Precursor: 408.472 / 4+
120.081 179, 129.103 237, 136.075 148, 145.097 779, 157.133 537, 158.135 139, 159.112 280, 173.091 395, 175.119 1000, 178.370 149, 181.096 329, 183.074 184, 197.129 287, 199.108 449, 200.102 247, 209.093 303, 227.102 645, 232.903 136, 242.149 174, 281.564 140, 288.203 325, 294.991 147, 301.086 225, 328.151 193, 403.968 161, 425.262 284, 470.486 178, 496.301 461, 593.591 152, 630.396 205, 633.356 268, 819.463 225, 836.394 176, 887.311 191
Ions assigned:
* 145.097 = a2
* 173.091 = b2
* 175.119 = y1
* 288.203 = y2
* 328.151 = internal-TPE
* 403.968 = parent-H2O(4+)
* 425.262 = y3
* 496.301 = y4
* 633.356 = y5
* 819.463 = y7
Call: TATPEIAQSVHAHIR, 0.99
Theoretical neutral mass: 1629.8587 Da
Precursor neutral mass: 1629.859 Da
Order not shown by the fragments: T1-A2, T3-Q8, S9-V10

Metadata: Species listed for the study: Aeromonas bestiarum and Aeromonas rivuli. The protease used was trypsin. Tandem mass spectra were obtained on Q Exactive HF by means of HCD fragmentation.